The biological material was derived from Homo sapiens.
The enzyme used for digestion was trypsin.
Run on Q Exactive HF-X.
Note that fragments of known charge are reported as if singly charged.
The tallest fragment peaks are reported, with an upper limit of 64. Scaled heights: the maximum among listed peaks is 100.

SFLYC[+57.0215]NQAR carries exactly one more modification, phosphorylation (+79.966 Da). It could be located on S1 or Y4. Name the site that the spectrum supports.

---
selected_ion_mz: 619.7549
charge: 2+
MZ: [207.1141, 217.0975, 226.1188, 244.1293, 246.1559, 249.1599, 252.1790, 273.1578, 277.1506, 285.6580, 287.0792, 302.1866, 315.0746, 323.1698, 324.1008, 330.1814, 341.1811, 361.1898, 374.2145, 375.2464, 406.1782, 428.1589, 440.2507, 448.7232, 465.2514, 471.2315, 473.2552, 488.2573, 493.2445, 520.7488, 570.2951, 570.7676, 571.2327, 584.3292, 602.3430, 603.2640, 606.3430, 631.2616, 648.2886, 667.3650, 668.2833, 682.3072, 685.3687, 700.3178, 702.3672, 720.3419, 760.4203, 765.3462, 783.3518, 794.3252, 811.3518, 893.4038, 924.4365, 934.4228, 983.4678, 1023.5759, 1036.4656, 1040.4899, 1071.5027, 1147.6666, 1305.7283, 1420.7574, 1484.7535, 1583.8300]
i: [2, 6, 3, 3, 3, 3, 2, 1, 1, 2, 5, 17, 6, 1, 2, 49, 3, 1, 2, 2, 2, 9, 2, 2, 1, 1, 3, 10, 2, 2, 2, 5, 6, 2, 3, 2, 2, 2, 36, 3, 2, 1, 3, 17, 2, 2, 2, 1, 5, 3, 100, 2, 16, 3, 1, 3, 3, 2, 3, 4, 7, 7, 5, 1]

The site of modification is S1; the peptide is S[+79.9663]FLYC[+57.0215]NQAR. For b3 at 428.1589, y6 at 811.3518 and y7 at 924.4365, S1 gives a match and placement on Y4 gives none.

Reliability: confident
Annotation:
* 217.10 = b2-H3PO4
* 246.16 = y2
* 287.08 = a2
* 315.07 = b2
* 324.10 = int. YC[+57.0215]
* 330.18 = b3-H3PO4
* 374.21 = y3
* 406.18 = y6++
* 428.16 = b3
* 471.23 = y4-NH3
* 488.26 = y4
* 493.24 = b4-H3PO4
* 570.77 = prec-H3PO4++
* 631.26 = y5-NH3
* 648.29 = y5
* 794.33 = y6-NH3
* 811.35 = y6
* 924.44 = y7
* 1071.50 = y8